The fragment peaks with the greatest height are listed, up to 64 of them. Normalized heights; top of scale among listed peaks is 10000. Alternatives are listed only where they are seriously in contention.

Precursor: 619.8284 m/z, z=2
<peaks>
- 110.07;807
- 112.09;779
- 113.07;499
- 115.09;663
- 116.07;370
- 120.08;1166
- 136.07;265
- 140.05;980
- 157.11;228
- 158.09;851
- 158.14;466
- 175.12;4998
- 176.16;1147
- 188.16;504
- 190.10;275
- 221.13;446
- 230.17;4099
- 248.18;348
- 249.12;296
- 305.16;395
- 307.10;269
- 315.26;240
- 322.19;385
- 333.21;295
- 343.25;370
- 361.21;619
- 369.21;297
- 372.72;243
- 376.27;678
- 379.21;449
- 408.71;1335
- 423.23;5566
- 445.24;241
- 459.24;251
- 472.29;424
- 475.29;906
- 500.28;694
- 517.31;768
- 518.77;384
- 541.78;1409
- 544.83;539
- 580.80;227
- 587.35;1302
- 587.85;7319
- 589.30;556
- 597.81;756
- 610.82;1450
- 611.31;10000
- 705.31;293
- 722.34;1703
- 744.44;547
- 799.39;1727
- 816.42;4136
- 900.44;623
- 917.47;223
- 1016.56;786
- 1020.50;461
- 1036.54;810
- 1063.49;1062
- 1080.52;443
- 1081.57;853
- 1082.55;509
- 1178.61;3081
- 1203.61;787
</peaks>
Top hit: (+229.16)-MRPSDTFR, probable, 90%
Theoretical neutral mass: 1237.6440 Da; Precursor error: -1.4 ppm; Share of listed intensity explained: 57%; Cleavages seen: 5 of 7; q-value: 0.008; Residues the ladder does not order: P3-D5
Peaks accounted for:
* 112.09 = immonium R-NH3
* 120.08 = immonium F
* 157.11 = y1-H2O
* 158.09 = y1-NH3
* 175.12 = y1
* 221.13 = int. TF-CO
* 230.17 = whole tag
* 249.12 = int. TF
* 305.16 = y2-NH3
* 322.19 = y2
* 333.21 = a1
* 361.21 = b1
* 408.71 = b5 2+
* 423.23 = y3
* 459.24 = b6 2+
* 500.28 = b2-NH3
* 517.31 = b2
* 610.82 = precursor-H2O 2+
* 611.31 = precursor-NH3 2+
* 705.31 = y6-NH3
* 722.34 = y6
* 799.39 = b5-NH3
* 816.42 = b5
* 900.44 = b6-NH3
* 917.47 = b6

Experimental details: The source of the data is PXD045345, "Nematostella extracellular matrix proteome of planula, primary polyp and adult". Taxon: Nematostella vectensis. The proteins underwent trypsin digestion. The spectra were recorded on Q Exactive.